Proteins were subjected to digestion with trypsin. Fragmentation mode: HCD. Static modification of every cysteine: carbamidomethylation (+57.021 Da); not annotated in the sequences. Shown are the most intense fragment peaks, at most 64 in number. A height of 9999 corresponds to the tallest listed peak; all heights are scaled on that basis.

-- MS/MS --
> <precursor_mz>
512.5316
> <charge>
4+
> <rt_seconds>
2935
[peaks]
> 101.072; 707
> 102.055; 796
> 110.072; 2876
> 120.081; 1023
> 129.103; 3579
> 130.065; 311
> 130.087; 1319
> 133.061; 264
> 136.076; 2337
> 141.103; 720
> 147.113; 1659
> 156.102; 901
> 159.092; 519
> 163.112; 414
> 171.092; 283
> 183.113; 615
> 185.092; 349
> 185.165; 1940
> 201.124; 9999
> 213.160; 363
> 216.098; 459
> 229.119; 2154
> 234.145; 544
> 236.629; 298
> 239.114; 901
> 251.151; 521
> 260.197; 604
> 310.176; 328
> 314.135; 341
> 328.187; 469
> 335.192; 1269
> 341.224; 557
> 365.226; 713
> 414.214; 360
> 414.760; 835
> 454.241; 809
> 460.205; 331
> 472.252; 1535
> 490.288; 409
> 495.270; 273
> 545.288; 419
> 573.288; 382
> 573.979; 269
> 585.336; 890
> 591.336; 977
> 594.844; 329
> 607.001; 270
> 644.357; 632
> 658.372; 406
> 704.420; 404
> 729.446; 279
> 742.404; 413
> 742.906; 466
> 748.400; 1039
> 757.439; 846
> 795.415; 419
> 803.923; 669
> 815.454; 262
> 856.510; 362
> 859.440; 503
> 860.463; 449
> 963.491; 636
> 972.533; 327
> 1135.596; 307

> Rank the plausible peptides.
DIVIKREMVSQYLHTSK
Assignment confidence: confident

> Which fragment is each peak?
{"101.07": "Q immonium", "102.06": "E immonium", "110.07": "H immonium", "129.10": "y1-H2O", "130.09": "y1-NH3", "136.08": "Y immonium", "147.11": "y1", "159.09": "y3-H2O(2+)", "185.17": "IV-CO internal", "201.12": "a2", "213.16": "IV internal", "216.10": "SQ internal", "229.12": "b2", "234.15": "y2", "236.63": "y4(2+)", "239.11": "HT internal", "251.15": "LH internal", "310.18": "b3-H2O", "328.19": "b3", "335.19": "y3", "414.21": "YLH internal", "454.24": "y4-H2O", "472.25": "y4", "545.29": "KREM internal", "573.98": "y14(3+)", "585.34": "y5", "607.00": "y15(3+)", "748.40": "y6", "795.42": "y13-NH3(2+)", "803.92": "y13(2+)", "860.46": "y14(2+)", "963.49": "y8"}

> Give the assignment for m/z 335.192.
The peak at m/z 335.192 belongs to y3, i.e. the last 3 residues (TSK), charge 1+.

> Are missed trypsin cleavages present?
2 missed: after K5 and R6.

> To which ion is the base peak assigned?
The ion observed at m/z 201.124 is a2. It represents the first 2 residues (DI), charge 1+, minus CO.